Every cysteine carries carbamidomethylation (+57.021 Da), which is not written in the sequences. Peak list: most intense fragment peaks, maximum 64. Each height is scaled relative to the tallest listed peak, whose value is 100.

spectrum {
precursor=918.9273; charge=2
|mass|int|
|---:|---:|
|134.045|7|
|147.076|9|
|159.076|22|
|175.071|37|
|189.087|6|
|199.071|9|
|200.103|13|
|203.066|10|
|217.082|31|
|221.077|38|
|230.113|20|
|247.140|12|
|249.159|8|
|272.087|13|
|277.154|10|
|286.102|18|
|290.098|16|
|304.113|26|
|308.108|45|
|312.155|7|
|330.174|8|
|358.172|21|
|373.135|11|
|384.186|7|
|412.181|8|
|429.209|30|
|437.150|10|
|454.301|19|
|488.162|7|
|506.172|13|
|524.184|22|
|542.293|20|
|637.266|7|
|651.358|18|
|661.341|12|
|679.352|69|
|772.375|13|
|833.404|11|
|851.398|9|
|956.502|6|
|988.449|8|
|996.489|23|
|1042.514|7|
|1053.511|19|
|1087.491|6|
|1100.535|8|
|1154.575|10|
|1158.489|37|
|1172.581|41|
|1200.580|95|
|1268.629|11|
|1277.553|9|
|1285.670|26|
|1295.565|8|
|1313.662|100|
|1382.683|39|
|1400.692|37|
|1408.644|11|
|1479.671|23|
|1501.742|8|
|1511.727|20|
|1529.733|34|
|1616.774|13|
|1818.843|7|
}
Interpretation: TGAQAIHPGYGFLSESSD (confidence 99%)
Mods: none
Molecular formula: C80H117N21O29
Intensity explained: 84%
Observed mass: 1835.840 Da
Specificity: one end was not made by the enzyme
Order taken from the database: T1-G2, P8-Y10
Identified fragments: 1313.662 (b13), 1200.580 (b12), 679.352 (b7), 308.108 (y3), 1172.581 (a12), 1382.683 (b14-H2O), 221.077 (y2), 1400.692 (b14), 1158.489 (y11), 175.071 (int(SS)), 1529.733 (b15), 217.082 (int(SE)), 429.209 (b5), 304.113 (int(SES)), 1285.670 (a13), 1479.671 (y14), 996.489 (b10), 524.184 (y5), 159.076 (b2), 358.172 (b4), 1511.727 (b15-H2O), 230.113 (b3), 542.293 (b6), 1053.511 (b11), 651.358 (a7), 286.102 (int(SES-H2O)), 290.098 (y3-H2O), 1616.774 (b16), 506.172 (y5-H2O), 200.103 (int(AQ)), 661.341 (b7-H2O), 1408.644 (y13), 437.150 (y4), 203.066 (y2-H2O), 1277.553 (y12-H2O), 199.071 (int(SE-H2O)), 147.076 (int(SS-CO)), 412.181 (b5-NH3), 1501.742 (a15), 637.266 (y6), 134.045 (y1), 189.087 (int(SE-CO))

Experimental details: The biological material was derived from Arabidopsis thaliana. Experimental condition: strain: Col-0; material: root; treatment: biotin 150 µM, 1 h; extract: streptavidin pull-down of biotinylated proteins. Peptides were produced with trypsin as the protease. The mass spectrometer used for acquisition was Q Exactive HF. Peaks come from MaxQuant's processed lists, in which most multiply charged fragments are given as 1+.